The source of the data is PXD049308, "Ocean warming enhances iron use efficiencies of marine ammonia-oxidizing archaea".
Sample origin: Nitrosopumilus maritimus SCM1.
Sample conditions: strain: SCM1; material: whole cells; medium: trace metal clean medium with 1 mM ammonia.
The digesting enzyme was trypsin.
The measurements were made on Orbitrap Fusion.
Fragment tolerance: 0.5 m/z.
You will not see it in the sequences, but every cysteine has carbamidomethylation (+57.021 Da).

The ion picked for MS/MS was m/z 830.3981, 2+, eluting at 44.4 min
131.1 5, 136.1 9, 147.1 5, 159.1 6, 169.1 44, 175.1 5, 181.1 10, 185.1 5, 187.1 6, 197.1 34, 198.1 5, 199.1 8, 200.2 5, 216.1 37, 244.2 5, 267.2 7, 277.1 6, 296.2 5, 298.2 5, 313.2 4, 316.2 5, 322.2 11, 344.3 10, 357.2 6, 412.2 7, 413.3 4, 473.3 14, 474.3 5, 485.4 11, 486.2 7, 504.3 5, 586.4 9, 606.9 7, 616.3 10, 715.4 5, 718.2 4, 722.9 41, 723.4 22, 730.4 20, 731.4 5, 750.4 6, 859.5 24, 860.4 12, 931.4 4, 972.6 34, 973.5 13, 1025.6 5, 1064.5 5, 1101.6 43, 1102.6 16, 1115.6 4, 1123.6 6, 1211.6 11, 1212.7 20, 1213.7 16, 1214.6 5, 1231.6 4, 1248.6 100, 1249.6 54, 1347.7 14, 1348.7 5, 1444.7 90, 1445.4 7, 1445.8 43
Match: SQPVFELENMYFR
ID confidence: very strong, 99%
Also possible: nothing close
Theoretical neutral mass: 1658.7763 Da | Precursor mass error: +3.2 ppm | Matched intensity: 60% | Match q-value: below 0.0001 | Protein match: Anhydromevalonate phosphate decarboxylase (Nmar_1597, A9A615) | Residues: 262-274 | Protein's organism: Nitrosopumilus maritimus | Observed mass: 1658.782 Da | Stretches of unproven order: S1-Q2
Peak identities:
131.1 5 = ?, 136.1 9 = imm. Y, 147.1 5 = ?, 159.1 6 = ?, 169.1 44 = ?, 175.1 5 = y1, 181.1 10 = ?, 185.1 5 = ?, 187.1 6 = ?, 197.1 34 = ?, 198.1 5 = ?, 199.1 8 = b2-17, 200.2 5 = ?, 216.1 37 = b2, 244.2 5 = ?, 267.2 7 = ?, 277.1 6 = ?, 296.2 5 = b3-17, 298.2 5 = ?, 313.2 4 = b3, 316.2 5 = ?, 322.2 11 = y2, 344.3 10 = ?, 357.2 6 = ?, 412.2 7 = b4, 413.3 4 = ?, 473.3 14 = ?, 474.3 5 = ?, 485.4 11 = y3, 486.2 7 = ?, 504.3 5 = ?, 586.4 9 = ?, 606.9 7 = ?, 616.3 10 = y4, 715.4 5 = ?, 718.2 4 = ?, 722.9 41 = y11^2+, 723.4 22 = ?, 730.4 20 = y5, 731.4 5 = y5 M+1, 750.4 6 = ?, 859.5 24 = y6, 860.4 12 = y6 M+1, 931.4 4 = ?, 972.6 34 = y7, 973.5 13 = y7 M+1, 1025.6 5 = ?, 1064.5 5 = ?, 1101.6 43 = y8, 1102.6 16 = y8 M+1, 1115.6 4 = ?, 1123.6 6 = ?, 1211.6 11 = ?, 1212.7 20 = ?, 1213.7 16 = ?, 1214.6 5 = ?, 1231.6 4 = y9-17, 1248.6 100 = y9, 1249.6 54 = y9 M+1, 1347.7 14 = y10, 1348.7 5 = y10 M+1, 1444.7 90 = y11, 1445.4 7 = ?, 1445.8 43 = ?